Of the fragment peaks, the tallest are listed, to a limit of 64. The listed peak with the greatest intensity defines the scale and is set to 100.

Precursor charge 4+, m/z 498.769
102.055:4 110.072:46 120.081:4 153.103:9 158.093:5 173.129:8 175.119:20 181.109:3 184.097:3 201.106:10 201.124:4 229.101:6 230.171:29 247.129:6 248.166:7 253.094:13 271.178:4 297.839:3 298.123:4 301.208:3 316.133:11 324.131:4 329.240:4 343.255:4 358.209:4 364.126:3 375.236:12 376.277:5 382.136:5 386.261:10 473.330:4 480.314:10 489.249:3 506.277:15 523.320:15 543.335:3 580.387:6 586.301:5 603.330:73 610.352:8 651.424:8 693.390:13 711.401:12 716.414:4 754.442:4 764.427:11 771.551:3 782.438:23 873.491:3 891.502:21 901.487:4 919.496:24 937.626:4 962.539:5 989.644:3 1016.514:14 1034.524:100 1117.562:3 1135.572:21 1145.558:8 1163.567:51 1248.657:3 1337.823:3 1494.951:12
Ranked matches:
  (+229.16)-VGHSTAHDEIIPMSIR: almost certain
From protein: Malectin (MLEC, Q14165); Residues: 159-174; Residues the ladder does not order: S14-I15
What each peak is:
imm E: 102.055
imm H: 110.072
y(1)-NH3: 158.093
internal SI-CO: 173.129
y(1): 175.119
internal PM-CO: 201.106
internal SI: 201.124
internal PM: 229.101
cleaved tag: 230.171
internal HD: 253.094
y(2)-NH3: 271.178
internal PMS-H2O: 298.123
internal PMS: 316.133
internal AHD: 324.131
b(1): 329.240
y(3)-NH3: 358.209
internal HDE-H2O: 364.126
y(3): 375.236
internal HDE: 382.136
b(2): 386.261
y(4)-NH3: 489.249
y(4): 506.277
b(3): 523.320
y(5)-NH3: 586.301
y(5): 603.330
b(4): 610.352
b(5)-H2O: 693.390
b(5): 711.401
y(6): 716.414
a(6): 754.442
b(6)-H2O: 764.427
b(6): 782.438
a(7): 891.502
b(7)-H2O: 901.487
b(7): 919.496
b(8)-H2O: 1016.514
b(8): 1034.524
a(9): 1135.572
b(9)-H2O: 1145.558
b(9): 1163.567

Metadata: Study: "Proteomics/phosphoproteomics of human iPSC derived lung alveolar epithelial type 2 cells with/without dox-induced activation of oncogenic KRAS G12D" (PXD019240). The material is from Homo sapiens. Conditions of this sample: strain: iPSC line with NKX2-1 GFP and SFTPC tdTomato reporters; material: iPSC-derived alveolar epithelial type 2 cells; genotype: doxycycline-inducible KRAS G12D in AAVS1; extract: whole proteome; tmt mix: doxycycline vs vehicle. Proteolysis: trypsin. The peptides were measured on Q Exactive HF-X. Fragment m/z values are singly charged equivalents where a charge could be assigned, and as recorded otherwise.